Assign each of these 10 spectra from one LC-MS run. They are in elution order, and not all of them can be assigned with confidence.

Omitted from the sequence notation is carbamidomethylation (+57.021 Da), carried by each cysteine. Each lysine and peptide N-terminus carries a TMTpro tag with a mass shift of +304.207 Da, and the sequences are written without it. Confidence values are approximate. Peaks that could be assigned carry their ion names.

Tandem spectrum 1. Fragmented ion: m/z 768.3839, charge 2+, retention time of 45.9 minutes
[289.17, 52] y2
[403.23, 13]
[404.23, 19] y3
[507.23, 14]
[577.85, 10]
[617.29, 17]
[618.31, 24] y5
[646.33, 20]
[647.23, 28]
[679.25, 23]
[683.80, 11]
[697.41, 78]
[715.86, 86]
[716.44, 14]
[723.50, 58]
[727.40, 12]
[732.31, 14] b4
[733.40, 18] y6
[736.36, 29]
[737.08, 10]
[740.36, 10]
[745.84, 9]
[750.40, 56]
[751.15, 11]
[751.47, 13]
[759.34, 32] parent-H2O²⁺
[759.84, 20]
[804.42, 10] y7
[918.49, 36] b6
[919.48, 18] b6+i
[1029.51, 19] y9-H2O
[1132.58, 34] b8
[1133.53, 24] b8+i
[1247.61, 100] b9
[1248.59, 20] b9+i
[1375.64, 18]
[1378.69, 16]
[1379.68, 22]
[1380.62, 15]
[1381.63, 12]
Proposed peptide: ALNEADVDN[+0.9840]NR - 98%

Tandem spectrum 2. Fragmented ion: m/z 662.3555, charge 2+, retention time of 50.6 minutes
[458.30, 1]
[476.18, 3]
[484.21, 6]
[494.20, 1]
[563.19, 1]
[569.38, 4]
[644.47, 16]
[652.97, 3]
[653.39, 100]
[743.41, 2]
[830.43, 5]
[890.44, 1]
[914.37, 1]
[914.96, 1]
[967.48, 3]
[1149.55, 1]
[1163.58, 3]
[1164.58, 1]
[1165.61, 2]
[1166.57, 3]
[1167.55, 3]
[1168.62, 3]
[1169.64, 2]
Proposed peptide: no confident match

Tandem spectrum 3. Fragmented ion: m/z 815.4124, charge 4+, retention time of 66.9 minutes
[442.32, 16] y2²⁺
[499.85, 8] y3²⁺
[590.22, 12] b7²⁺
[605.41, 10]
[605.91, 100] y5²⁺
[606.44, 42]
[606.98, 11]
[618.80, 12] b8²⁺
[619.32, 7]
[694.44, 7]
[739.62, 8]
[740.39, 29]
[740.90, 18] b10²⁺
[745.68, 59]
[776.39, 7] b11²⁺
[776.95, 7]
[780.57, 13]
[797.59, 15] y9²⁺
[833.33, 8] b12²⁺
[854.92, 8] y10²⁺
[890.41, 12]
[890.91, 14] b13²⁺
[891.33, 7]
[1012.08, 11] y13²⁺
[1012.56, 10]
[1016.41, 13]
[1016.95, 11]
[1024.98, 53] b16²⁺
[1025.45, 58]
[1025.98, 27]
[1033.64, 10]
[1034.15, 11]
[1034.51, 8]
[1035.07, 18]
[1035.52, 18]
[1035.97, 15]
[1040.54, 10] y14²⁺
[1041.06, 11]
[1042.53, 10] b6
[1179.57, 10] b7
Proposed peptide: DVFTCN[+0.9840]HGPFANNPGDPDDKK - 90%

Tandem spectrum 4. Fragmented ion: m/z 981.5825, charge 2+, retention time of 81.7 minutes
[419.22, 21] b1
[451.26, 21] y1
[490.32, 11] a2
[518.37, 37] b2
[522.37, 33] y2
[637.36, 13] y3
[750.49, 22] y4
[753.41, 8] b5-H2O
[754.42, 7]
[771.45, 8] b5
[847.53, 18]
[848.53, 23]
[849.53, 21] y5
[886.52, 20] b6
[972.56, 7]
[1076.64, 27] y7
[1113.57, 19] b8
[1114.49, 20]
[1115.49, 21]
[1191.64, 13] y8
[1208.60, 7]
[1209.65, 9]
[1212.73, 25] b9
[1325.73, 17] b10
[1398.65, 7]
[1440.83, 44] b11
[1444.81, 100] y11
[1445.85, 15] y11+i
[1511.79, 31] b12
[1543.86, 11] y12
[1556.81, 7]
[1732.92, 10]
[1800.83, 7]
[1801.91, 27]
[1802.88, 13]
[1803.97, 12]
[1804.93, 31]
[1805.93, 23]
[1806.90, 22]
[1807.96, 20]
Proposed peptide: NVPGVDNLVLDAK - 99%

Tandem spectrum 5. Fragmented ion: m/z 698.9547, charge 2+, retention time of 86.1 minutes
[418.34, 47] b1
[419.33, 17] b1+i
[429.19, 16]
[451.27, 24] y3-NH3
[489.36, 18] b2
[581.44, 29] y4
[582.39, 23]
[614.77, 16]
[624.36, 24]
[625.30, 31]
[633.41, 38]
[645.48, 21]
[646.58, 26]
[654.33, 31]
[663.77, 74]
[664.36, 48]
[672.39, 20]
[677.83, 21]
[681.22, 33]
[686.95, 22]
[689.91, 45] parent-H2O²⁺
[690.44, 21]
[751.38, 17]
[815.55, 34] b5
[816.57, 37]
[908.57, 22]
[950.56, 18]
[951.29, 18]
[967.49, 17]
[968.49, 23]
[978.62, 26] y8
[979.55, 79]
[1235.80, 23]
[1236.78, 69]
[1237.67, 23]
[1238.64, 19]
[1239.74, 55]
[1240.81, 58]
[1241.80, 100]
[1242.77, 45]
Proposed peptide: LAGLRLRHR with an M+1 precursor - 40%

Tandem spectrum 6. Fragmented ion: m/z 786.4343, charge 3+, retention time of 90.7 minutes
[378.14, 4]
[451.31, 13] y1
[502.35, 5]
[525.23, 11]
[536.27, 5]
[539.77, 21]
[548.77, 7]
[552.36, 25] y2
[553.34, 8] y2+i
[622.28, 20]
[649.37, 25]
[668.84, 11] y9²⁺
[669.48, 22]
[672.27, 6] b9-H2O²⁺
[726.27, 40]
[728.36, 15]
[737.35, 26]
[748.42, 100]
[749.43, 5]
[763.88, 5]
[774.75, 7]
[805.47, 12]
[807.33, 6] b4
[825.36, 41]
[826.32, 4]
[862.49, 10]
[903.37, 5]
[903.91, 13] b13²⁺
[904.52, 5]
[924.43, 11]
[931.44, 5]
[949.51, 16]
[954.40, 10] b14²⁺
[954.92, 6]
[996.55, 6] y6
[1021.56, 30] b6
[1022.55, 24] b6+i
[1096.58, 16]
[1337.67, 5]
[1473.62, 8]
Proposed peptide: PIYETLPGWSEDITK - 90%

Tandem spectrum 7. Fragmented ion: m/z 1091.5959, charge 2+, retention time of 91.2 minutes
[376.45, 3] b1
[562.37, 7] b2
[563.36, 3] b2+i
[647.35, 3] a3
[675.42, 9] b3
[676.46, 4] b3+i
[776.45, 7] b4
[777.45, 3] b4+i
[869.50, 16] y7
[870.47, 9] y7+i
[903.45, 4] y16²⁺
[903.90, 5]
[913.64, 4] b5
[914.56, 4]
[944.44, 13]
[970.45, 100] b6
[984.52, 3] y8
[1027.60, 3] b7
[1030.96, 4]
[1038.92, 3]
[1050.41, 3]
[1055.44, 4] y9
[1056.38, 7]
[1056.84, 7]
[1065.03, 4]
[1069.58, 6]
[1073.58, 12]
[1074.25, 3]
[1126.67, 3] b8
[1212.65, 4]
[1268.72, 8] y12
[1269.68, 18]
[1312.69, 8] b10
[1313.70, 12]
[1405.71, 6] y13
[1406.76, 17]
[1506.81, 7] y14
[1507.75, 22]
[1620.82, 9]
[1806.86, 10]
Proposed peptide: AWITHGGVADFYTVLAR with an M+1 precursor - 99%

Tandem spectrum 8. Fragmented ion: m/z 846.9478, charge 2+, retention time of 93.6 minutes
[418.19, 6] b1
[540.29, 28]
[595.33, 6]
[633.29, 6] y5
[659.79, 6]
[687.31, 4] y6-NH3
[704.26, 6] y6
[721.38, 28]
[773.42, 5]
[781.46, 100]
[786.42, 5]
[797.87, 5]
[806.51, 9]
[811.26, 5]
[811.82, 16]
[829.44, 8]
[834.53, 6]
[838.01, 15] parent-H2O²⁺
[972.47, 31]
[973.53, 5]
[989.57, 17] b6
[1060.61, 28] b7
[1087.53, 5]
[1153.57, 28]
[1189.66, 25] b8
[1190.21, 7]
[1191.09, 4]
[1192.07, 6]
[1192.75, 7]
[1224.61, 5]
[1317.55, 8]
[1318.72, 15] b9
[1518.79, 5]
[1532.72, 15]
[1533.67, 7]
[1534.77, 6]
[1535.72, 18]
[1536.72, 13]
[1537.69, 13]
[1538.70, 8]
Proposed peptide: ITLEDLAEENEL - 90%

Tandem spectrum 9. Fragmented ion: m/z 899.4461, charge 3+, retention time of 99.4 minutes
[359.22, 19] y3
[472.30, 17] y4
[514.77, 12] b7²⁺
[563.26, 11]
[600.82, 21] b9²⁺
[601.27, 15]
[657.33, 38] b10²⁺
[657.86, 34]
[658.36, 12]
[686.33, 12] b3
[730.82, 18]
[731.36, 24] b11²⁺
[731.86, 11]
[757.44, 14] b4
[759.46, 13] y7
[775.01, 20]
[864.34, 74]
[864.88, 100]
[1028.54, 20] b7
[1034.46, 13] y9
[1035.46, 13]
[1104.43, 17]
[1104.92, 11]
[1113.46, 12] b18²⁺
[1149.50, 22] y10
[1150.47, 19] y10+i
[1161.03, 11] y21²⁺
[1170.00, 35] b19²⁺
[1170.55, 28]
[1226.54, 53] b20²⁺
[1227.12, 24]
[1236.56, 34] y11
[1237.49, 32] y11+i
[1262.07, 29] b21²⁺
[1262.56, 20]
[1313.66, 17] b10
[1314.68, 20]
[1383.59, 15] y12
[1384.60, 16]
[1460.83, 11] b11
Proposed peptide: AYFATGIDGLFSDN[+0.9840]CDTALLAR - 95%

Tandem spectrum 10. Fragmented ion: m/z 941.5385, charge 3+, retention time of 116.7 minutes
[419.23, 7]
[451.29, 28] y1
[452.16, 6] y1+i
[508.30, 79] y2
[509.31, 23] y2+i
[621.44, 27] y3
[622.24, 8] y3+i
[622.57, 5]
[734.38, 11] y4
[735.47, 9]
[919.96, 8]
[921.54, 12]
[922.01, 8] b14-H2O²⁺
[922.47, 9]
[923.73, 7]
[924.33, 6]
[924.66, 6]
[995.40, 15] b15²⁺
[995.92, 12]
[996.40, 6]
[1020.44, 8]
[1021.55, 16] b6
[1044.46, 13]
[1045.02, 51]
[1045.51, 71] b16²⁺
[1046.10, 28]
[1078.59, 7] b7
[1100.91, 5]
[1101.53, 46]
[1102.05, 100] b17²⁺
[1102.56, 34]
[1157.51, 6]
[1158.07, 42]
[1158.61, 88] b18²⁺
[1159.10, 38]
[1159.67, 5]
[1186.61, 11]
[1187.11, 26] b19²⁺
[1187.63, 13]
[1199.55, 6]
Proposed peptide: N[+0.9840]PEYIVGGPLWDTLEVLLGK - 75% or NPEYIVGGPLWDTLEVLLGK with an M+1 precursor - 15%
Either deamidation, or the instrument picked a heavier isotope.

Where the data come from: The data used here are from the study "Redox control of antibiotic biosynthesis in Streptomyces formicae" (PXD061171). Sample species: Streptomyces formicae. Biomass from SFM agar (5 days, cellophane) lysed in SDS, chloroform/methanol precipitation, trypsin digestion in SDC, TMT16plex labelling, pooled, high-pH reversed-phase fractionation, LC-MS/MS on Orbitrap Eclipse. Conditions of this sample: material: whole-cell biomass; medium: SFM agar; time: 5 days growth. Cleaved with trypsin. Note that the data were acquired on Orbitrap Eclipse with CID fragmentation. MS2 resolution: low (0.5 m/z tolerance).